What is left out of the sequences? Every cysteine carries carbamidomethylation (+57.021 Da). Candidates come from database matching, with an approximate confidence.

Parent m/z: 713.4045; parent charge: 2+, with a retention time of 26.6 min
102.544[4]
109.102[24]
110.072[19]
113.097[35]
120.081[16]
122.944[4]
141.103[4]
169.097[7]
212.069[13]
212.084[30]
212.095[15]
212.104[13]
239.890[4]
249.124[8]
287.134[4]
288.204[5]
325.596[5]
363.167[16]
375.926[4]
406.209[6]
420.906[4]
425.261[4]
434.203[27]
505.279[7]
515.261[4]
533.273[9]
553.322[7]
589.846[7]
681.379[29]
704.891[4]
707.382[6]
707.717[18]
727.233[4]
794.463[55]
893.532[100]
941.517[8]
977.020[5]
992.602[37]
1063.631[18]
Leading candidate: FTNAVVLQQHIR, high, 99%
Explained intensity: 64%
Measured neutral mass: 1424.794 Da
Residues whose order the peaks leave open: F1-T2, I11-R12
Marked peaks: 893.532 (y7), 794.463 (y6), 992.602 (y8), 681.379 (y5), 434.203 (b4), 110.072 (H immonium), 1063.631 (y9), 363.167 (b3), 120.081 (F immonium), 533.273 (b5), 249.124 (b2), 505.279 (a5), 553.322 (y4), 406.209 (a4), 288.204 (y2), 704.891 (precursor-NH3 2+), 287.134 (int(TNA)), 515.261 (b5-H2O), 425.261 (y3)

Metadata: The analysed material came from Homo sapiens. Experimental condition: strain: U2OS; material: cells; method: Q Exactive HF; fraction: F6. The peptides come from proteins digested with trypsin. These are HCD spectra.